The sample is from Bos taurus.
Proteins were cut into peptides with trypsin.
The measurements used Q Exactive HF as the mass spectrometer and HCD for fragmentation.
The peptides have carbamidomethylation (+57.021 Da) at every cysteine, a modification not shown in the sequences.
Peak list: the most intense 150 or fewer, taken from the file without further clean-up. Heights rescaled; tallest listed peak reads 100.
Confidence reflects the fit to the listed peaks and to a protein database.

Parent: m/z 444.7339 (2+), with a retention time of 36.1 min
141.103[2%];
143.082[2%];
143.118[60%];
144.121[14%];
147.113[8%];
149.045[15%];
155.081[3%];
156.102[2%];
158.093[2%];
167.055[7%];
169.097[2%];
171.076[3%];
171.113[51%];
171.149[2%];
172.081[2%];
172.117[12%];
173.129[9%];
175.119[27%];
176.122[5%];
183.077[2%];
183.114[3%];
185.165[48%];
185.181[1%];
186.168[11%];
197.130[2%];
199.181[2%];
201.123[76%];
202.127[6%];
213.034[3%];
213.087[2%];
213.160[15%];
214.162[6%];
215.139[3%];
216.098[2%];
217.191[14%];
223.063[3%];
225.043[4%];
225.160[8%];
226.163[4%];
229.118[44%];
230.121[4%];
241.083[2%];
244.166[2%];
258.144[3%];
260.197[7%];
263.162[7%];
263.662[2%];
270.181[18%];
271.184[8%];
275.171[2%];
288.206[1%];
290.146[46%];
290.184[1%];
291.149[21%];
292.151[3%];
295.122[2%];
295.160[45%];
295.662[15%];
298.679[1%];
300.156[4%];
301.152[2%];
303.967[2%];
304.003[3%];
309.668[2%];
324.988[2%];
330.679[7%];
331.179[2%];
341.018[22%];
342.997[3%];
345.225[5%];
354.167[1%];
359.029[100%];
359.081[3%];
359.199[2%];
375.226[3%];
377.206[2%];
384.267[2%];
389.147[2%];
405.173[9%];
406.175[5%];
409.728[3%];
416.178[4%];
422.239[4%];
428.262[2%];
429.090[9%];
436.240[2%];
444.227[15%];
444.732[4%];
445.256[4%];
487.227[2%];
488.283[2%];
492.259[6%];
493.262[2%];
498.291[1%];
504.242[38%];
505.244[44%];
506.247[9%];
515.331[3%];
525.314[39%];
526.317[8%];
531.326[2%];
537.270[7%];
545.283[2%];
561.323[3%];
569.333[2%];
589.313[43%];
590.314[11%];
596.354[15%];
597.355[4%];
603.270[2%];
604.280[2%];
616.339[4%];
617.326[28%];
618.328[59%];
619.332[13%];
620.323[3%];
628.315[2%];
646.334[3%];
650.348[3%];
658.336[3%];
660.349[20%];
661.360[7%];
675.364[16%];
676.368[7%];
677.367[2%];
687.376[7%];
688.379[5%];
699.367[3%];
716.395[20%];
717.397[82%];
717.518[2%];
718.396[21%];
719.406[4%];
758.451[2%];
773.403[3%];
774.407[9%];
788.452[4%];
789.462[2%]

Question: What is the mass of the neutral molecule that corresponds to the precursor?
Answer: 887.453 Da; that is (m/z − 1.00728) times 2.

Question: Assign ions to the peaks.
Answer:
175.119	y1 +R
288.206	y2 +I
345.225	y3 +G
492.259	y4 +M(+15.99)
589.313	y5 +P
295.160	y5^2
660.349	y6 +A
330.679	y6^2
229.118	b2 +DL
300.156	b3 +A
158.093	y1-NH3
428.262	y4-CH4SO
525.314	y5-CH4SO
263.162	y5-CH4SO^2
596.354	y6-CH4SO
298.679	y6-CH4SO^2
537.270	b6-CH4SO
650.348	b7-CH4SO
201.123	a2
444.732	prec^2
176.122	y1 M+1
202.127	a2 M+1
230.121	b2 M+1
263.662	y5-CH4SO^2 M+1
295.662	y5^2 M+1
331.179	y6^2 M+1
493.262	y4 M+1
526.317	y5-CH4SO M+1
590.314	y5 M+1
597.355	y6-CH4SO M+1

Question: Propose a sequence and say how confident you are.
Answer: DLAPM(+15.99)GIR 99%
Probable co-eluting peptide: VINSVDIK, 2+, precursor 444.26. Ions: y1 147.113, b2 213.160, y2 260.197, y3 375.226, y5 561.323, y6 675.364, y7 788.452